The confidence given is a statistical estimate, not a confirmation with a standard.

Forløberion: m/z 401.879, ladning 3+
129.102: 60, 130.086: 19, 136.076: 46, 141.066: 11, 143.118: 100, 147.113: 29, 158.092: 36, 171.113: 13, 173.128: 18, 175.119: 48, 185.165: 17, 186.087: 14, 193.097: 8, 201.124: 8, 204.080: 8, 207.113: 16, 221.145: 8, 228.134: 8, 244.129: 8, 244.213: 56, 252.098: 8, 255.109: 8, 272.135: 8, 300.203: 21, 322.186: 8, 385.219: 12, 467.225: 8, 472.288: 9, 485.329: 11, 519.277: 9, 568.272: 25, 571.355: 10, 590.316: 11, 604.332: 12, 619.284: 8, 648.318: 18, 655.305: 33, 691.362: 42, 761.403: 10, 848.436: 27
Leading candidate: GINASIEDKEK - secure
Modifications: none | Molecular formula: C50H86N14O20 | Calculated monoisotopic mass: 1202.6143 Da | Intensity explained: 34% | Bond coverage: 6 of 10 | Precursor neutral mass: 1202.615 Da
Explained peaks:
- y1+, 147.113
- y4+, 519.277
- y5+, 648.318
- y6+, 761.403
- y7+, 848.436
- b2+, 171.113
- y1-H2O+, 129.102
- y1-NH3+, 130.086
- a2+, 143.118

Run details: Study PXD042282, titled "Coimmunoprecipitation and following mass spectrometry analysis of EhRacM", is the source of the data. organism=Entamoeba histolytica HM-1:IMSS. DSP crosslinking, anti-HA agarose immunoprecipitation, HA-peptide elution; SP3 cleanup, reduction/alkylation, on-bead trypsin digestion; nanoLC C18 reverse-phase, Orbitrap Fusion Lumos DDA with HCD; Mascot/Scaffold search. Sample conditions: strain: HM-1:IMSS; material: trophozoites; genotype: empty vector (pEhEx-HA mock); treatment: DSP crosslinking; medium: BIS medium; extract: anti-HA co-immunoprecipitation eluate. The digesting enzyme was trypsin. Instrument: Orbitrap Fusion Lumos.